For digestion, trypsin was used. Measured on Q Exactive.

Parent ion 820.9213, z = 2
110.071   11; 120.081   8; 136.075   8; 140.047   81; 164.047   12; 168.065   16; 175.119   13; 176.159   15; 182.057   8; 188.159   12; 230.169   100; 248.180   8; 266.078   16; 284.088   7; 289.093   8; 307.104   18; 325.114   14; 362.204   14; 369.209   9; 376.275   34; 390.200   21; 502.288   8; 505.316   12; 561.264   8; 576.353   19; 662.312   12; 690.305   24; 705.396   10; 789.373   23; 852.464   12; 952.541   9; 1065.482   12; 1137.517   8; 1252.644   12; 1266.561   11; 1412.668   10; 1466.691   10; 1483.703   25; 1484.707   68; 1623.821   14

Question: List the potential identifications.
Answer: (tmt)-C(cam)GNEVFEAEK(tmt)
Confidence: high, 99%

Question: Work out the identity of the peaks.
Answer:
376.275 → y1
505.316 → y2
576.353 → y3
705.396 → y4
852.464 → y5
390.200 → b1
561.264 → b3
690.305 → b4
789.373 → b5
1065.482 → b7
362.204 → a1
662.312 → a4
120.081 → immonium F
230.169 → whole tag

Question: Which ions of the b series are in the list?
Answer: b1, b3, b4, b5 and b7.

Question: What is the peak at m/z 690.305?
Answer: For m/z 690.305, the assignment is b4: the first 4 residues (CGNE), charge 1+.